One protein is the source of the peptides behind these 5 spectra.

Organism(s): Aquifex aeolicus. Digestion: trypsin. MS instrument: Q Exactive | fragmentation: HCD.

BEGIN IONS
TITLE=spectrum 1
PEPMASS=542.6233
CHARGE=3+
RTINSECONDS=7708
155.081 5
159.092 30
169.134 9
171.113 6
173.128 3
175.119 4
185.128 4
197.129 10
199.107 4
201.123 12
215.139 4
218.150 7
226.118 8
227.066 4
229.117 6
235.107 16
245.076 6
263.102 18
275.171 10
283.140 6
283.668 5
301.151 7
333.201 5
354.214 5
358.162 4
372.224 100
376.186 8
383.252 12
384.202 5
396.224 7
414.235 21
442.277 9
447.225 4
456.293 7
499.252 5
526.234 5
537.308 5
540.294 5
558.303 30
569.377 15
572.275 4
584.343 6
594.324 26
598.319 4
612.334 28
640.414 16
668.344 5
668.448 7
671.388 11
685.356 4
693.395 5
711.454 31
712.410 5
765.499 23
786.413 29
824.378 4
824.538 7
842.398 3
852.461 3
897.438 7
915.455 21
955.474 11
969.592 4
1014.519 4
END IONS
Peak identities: y2 +AK (218.150) | y3 +G (275.171) | y4 +P (372.224) | y5 +W (558.303) | y6 +L (671.388) | y7 +D (786.413) | y8 +E (915.455) | y9 +V (1014.519) | b3 +DGK (301.151) | b4 +L (414.235) | b6 +PT (612.334) | b9 +VED (955.474) | y2-NH3 (201.123) | y4-H2O (354.214) | y8-H2O (897.438) | y9-NH3²⁺ (499.252) | b3-H2O (283.140) | b4-H2O (396.224) | b4-NH3²⁺ (199.107) | b6-H2O (594.324) | b7-H2O (693.395) | a6 (584.343) | int. PG (155.081) | int. PGA (226.118) | int. ED-H2O (227.066) | int. VE (229.117) | int. ED (245.076) | int. EDL (358.162) | imm. W (159.092)
Ranked matches:
1. DGKLPTVEDLWPGAK - 99%

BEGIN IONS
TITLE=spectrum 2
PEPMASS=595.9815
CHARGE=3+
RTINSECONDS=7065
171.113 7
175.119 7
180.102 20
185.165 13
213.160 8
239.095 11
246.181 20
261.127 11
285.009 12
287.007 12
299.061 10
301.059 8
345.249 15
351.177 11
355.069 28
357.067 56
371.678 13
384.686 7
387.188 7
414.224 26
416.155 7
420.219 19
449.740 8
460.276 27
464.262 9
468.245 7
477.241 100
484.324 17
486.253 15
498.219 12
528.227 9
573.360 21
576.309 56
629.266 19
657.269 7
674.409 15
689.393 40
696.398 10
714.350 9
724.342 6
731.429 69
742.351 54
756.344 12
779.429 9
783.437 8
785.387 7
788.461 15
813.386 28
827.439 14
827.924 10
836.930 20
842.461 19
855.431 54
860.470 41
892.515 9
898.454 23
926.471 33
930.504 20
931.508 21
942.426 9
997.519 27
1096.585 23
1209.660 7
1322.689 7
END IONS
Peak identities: y2 +VK (246.181) | y3 +V (345.249) | y4 +D (460.276) | y5 +L (573.360) | y6 +T (674.409) | y7 +G (731.429) | y8 +E (860.470) | y9 +A (931.508) | y12 +YDL (1322.689) | y16²⁺ (836.930) | b2 +IG (171.113) | b5 +GVH (464.262) | b7 +YD (742.351) | b7²⁺ (371.678) | b8 +L (855.431) | b9 +A (926.471) | y8-H2O (842.461) | y16-H2O²⁺ (827.924) | b7-H2O (724.342) | a8 (827.439) | int. GGVH (351.177) | int. GTLD (387.188) | int. HYD (416.155)
Ranked matches:
1. IGGVHYDLAEGTLDVVK - 99%
Likely co-fragmented peptide: LKPSDIDEVVLVGGSTR [z=3] - y1 (175.119) | y4 (420.219) | y5 (477.241) | y6 (576.309) | y7 (689.393) | y8 (788.461) | b8 (898.454) | b9 (997.519) | b10 (1096.585)

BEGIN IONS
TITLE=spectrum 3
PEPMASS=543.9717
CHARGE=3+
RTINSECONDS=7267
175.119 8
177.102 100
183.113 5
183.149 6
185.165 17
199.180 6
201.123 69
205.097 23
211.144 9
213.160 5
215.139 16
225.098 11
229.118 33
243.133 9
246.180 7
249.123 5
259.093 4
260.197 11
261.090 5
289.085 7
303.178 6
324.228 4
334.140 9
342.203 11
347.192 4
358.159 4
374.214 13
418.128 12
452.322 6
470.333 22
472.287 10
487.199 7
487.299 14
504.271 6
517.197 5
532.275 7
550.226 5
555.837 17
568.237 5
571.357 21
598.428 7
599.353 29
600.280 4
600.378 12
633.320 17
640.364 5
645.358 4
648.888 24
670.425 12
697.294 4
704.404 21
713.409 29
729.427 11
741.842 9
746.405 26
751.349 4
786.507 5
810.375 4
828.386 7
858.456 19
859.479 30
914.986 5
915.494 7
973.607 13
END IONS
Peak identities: y2 +LK (260.197) | y4 +PL (470.333) | y5 +K (598.428) | y8 +DFL (973.607) | y9²⁺ +H (555.837) | y10²⁺ +S (599.353) | y11²⁺ +V (648.888) | y12²⁺ +E (713.409) | b2 +GF (205.097) | b3 +E (334.140) | y4-H2O (452.322) | y12-H2O²⁺ (704.404) | a2 (177.102) | int. PLL (324.228)
Ranked matches:
1. GFEVSHDFLKPLLK - 99%

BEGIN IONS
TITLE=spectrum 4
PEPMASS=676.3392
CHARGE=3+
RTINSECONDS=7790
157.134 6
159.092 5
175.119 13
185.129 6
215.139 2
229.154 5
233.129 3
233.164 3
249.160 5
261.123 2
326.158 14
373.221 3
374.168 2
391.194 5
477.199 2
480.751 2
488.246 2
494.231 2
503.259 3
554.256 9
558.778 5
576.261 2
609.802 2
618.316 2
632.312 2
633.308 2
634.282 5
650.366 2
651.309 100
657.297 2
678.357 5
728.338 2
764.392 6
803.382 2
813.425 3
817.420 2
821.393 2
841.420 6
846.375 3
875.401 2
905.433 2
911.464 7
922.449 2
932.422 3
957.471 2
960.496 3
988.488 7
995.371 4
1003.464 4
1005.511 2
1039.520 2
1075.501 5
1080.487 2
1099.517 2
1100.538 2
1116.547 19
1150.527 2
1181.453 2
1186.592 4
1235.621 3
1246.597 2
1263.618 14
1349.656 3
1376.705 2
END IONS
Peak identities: y1 +R (175.119) | y3 +TD (391.194) | y4 +Y (554.256) | y5 +P (651.309) | y5²⁺ (326.158) | y6 +I (764.392) | y7 +F (911.464) | y8 +Q (1039.520) | y9 +F (1186.592) | y10 +Y (1349.656) | y15²⁺ (957.471) | b2 +LA (185.129) | b6 (678.357) | b7 +Y (841.420) | b8 +F (988.488) | b9 +Q (1116.547) | b9²⁺ (558.778) | b10 +F (1263.618) | b10²⁺ (632.312) | b11 +I (1376.705) | y3-NH3 (374.168) | y5-NH3 (634.282) | b9-NH3 (1099.517) | b10-NH3 (1246.597) | a2 (157.134) | a6 (650.366) | a7 (813.425) | a8 (960.496) | a10 (1235.621) | int. PY-CO (233.129) | int. PY (261.123) | int. PYTD (477.199) | int. HYFQ (576.261)
Ranked matches:
1. LAENLHYFQFIPYTDR - 99%

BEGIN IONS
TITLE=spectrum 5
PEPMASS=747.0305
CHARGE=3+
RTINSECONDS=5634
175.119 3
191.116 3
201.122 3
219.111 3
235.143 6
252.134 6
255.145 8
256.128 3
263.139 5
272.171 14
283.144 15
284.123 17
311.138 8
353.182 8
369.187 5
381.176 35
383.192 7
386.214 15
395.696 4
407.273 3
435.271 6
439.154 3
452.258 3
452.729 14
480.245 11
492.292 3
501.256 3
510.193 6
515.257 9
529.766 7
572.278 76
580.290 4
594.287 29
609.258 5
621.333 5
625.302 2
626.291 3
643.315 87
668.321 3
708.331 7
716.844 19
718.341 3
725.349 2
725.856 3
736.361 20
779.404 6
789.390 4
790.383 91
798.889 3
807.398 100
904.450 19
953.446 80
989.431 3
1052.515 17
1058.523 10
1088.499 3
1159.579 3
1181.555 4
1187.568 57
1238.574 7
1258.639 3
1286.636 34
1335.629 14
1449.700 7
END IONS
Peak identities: y1 +R (175.119) | y2 +P (272.171) | y3 +N (386.214) | y4 +E (515.257) | y5 +G (572.278) | y6 +A (643.315) | y7 +F (790.383) | y7²⁺ (395.696) | y8 +Y (953.446) | y9 +V (1052.515) | y10 +E (1181.555) | y11 +G (1238.574) | y12 +P (1335.629) | y12²⁺ (668.321) | y13²⁺ +P (716.844) | b4 (435.271) | b5 +G (492.292) | b6 +E (621.333) | b7 +D (736.361) | b8 +A (807.398) | b9 +P (904.450) | b9²⁺ (452.729) | b10²⁺ +P (501.256) | b11 +G (1058.523) | b11²⁺ (529.766) | b12 +E (1187.568) | b12²⁺ (594.287) | b13 +V (1286.636) | b14 +Y (1449.700) | b14²⁺ (725.349) | b15²⁺ +F (798.889) | y2-NH3 (255.145) | y3-NH3 (369.187) | y6-H2O (625.302) | y6-NH3 (626.291) | y13-NH3²⁺ (708.331) | b8-H2O (789.390) | a4 (407.273) | a8 (779.404) | a12 (1159.579) | a13 (1258.639) | int. FA-CO (191.116) | int. FA (219.111) | int. VY-CO (235.143) | int. PPG (252.134) | int. VY (263.139) | int. YF-CO (283.144) | int. DAP (284.123) | int. YF (311.138) | int. DAPP (381.176) | int. PGEV (383.192) | int. HGED (439.154) | int. PPGEV (480.245) | b14²⁺ 13C (725.856)
Ranked matches:
1. VVVHGEDAPPGEVYFAGENPR - 99%

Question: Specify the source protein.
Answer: NADH-quinone oxidoreductase subunit C/D 2 (nuoC2, O67335).

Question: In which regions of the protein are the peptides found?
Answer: GFEVSHDFLKPLLK (30-43), DGKLPTVEDLWPGAK (92-106), LAENLHYFQFIPYTDR (242-257), IGGVHYDLAEGTLDVVK (348-364), VVVHGEDAPPGEVYFAGENPR (507-527).

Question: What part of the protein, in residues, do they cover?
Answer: Sequence coverage is 14% (83 of 586 residues).